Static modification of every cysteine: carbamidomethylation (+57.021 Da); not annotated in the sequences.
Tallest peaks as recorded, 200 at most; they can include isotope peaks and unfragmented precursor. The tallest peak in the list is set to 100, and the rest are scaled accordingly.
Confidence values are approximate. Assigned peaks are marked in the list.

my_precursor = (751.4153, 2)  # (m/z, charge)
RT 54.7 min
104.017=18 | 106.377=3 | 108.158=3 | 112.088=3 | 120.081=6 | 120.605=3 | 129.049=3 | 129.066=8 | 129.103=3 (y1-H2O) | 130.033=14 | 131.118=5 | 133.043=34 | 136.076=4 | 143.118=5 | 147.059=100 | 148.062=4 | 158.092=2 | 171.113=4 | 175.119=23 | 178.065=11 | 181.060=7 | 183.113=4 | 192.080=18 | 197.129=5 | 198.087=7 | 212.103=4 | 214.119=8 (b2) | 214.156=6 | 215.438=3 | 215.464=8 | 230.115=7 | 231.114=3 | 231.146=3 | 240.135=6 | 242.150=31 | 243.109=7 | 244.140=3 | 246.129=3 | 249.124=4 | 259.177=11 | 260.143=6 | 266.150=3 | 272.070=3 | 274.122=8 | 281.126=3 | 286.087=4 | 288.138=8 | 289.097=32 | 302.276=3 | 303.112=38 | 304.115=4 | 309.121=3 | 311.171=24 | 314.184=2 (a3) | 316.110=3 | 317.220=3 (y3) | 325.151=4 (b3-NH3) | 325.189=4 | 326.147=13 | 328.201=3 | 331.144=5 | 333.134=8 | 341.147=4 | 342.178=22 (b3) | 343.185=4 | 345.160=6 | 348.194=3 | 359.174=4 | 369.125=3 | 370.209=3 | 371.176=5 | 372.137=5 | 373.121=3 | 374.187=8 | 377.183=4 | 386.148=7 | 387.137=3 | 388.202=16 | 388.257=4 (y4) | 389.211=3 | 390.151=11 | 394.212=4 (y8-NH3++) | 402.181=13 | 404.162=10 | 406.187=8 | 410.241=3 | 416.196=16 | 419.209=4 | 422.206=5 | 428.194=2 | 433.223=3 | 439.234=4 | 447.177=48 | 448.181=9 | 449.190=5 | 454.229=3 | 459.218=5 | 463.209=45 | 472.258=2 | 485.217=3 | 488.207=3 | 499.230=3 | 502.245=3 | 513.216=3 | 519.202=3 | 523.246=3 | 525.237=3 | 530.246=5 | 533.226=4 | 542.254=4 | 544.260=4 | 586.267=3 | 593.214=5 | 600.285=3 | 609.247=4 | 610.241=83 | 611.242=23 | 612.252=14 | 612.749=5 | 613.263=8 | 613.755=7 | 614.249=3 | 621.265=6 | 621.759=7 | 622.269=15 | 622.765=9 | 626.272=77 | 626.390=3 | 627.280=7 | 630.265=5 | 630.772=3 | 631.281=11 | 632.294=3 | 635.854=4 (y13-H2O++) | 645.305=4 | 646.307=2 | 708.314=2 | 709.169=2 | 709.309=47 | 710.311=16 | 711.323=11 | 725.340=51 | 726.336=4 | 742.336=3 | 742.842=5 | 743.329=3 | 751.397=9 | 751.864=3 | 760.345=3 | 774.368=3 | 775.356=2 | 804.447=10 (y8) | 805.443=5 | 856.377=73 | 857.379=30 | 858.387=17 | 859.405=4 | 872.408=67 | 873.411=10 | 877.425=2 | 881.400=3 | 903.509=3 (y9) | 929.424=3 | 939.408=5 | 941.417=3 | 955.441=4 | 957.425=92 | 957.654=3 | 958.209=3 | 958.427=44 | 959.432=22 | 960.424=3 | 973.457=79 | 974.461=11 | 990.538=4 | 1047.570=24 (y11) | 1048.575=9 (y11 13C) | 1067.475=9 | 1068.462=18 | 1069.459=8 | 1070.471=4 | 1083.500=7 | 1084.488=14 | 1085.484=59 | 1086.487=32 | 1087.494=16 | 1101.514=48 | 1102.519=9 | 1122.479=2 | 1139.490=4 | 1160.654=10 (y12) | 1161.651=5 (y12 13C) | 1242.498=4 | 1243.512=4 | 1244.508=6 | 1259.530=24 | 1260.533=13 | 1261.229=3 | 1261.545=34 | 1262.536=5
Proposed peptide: VNQIGSVSESIAAVK - 0.90
Mods: none
Calculated mass: 1500.8148 Da
Mass error: +0.8 ppm
Intensity explained: 5%
Cleavages seen: 7 of 14
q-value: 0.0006
Source protein: phosphopyruvate hydratase (Esi_0100_0065, D8LCB2)
Residues: 389-403
Order taken from the database: V1-N2, G5-S6, S8-I11, A13-K15

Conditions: Organism(s): Ectocarpus siliculosus. Conditions of this sample: strain: Ec32; material: histones from isolated nuclei; extract: acid-extracted histones, SDS-PAGE gel band, protease digest. The digestion used trypsin. MS/MS on Q Exactive HF-X, fragmentation by HCD.